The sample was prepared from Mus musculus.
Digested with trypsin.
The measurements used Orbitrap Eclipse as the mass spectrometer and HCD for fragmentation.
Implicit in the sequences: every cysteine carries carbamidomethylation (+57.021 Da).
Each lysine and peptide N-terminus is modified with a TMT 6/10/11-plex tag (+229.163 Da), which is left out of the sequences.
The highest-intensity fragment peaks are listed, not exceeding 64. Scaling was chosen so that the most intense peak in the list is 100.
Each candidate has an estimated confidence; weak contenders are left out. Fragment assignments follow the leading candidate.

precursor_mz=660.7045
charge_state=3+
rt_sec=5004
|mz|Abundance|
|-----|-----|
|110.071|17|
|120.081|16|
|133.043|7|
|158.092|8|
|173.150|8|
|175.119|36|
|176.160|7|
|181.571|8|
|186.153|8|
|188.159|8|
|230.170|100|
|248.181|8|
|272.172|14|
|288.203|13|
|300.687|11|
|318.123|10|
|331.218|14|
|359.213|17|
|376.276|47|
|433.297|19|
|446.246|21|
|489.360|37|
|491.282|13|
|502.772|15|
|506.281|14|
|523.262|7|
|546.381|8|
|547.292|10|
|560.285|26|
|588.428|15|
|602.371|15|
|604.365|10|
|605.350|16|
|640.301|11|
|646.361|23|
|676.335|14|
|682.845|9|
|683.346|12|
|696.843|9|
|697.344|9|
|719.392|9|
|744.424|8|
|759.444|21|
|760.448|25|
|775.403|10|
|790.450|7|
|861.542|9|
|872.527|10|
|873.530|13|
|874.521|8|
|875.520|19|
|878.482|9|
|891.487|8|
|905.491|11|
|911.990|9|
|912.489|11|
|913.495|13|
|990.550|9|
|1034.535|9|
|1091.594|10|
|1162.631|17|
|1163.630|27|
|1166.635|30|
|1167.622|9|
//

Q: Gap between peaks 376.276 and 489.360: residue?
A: The gap amounts to 113.084; the matching residue is leucine or isoleucine (L/I) at residue mass 113.084.

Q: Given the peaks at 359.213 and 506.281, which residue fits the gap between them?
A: Observed difference: 147.068. Matching residue: phenylalanine (F). Residue mass: 147.068.

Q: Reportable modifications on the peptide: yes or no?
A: Modifications to report: none.

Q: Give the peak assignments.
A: F immonium = 120.081, C(cam) immonium = 133.043, tag ion = 230.170, a1 = 331.218, b1 = 359.213, y1 = 376.276, y2 = 489.360, b6 2+ = 502.772, b2 = 506.281, b7 2+ = 560.285, y3 = 588.428, b3 = 605.350, b8 2+ = 640.301, b9 2+ = 696.843, b9 2+ iso1 = 697.344, b4-NH3 = 744.424, y5 = 861.542, prec 2+ = 990.550, y7 = 1091.594

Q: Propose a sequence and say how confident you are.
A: {"EFVRQDDCLVLK": 0.99}
Likely co-fragmented peptide: TDTVIILCR, 2+, precursor 660.38. Ions: y1 = 175.119, b2 = 446.246, b3 = 547.292, b4 = 646.361, b5 = 759.444, b6 = 872.527, y7 = 874.521